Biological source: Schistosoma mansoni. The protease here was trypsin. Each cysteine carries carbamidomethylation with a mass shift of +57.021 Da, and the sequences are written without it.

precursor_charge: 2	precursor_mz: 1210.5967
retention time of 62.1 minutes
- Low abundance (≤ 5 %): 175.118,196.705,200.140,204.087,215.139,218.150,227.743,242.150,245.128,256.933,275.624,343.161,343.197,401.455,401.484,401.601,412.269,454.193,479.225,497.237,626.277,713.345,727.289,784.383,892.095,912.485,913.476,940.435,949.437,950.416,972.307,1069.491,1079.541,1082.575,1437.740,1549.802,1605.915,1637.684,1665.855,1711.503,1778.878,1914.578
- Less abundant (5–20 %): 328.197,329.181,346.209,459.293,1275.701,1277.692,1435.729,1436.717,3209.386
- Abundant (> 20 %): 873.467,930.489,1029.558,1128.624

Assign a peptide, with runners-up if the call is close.
AGLTGNENDLCFVVGPSTELQAK
Assignment confidence: firm

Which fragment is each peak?
930.489: y9
1029.558: y10
1128.624: y11
873.467: y8
459.293: y4
1275.701: y12
1435.729: y13
346.209: y3
329.181: y3-NH3
328.197: y3-H2O
242.150: b3
497.237: b6-NH3
626.277: b7-NH3
343.197: b4
912.485: y9-H2O
218.150: y2
343.161: int. NDL
200.140: y2-H2O
215.139: int. LT